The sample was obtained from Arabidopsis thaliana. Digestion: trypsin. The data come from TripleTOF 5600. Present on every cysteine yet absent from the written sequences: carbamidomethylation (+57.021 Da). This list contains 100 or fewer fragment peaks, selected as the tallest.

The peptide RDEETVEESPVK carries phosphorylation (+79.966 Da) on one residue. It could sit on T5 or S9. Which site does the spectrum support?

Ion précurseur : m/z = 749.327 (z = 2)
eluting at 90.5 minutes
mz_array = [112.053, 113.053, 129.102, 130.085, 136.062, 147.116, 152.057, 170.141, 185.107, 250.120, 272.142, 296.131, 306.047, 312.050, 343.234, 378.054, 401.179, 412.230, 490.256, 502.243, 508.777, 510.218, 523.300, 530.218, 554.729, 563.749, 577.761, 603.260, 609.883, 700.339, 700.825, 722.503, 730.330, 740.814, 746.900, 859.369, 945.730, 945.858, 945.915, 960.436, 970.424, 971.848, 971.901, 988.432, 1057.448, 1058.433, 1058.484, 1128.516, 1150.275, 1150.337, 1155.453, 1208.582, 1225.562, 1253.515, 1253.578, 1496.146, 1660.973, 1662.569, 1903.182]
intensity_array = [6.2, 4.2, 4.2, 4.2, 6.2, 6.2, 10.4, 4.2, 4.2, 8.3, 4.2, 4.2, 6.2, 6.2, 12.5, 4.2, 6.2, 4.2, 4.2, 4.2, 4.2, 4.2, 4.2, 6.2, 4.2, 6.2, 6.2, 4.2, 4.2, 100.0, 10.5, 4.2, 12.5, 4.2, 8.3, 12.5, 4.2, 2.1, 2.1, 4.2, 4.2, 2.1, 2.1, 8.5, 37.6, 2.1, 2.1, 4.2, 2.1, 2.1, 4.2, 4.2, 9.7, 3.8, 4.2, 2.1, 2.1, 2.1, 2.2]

Fits S9, not T5: b6+ at 730.330, b7+ at 859.369 and b8+ at 988.432. site: S9 | peptide: RDEETVEES[Phospho]PVK.

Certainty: 0.99
Ion assignments: 700.339 is parent-H3PO4++, 1057.448 is b9-H3PO4+, 343.234 is y3+, 730.330 is b6+, 859.369 is b7+, 988.432 is b8+, 401.179 is b3+, 530.218 is b4+, 577.761 is b10-H3PO4++, 129.102 is y1-H2O+, 130.085 is y1-NH3+, 740.814 is parent-NH3++, 970.424 is b8-H2O+, 1253.578 is b11-H3PO4+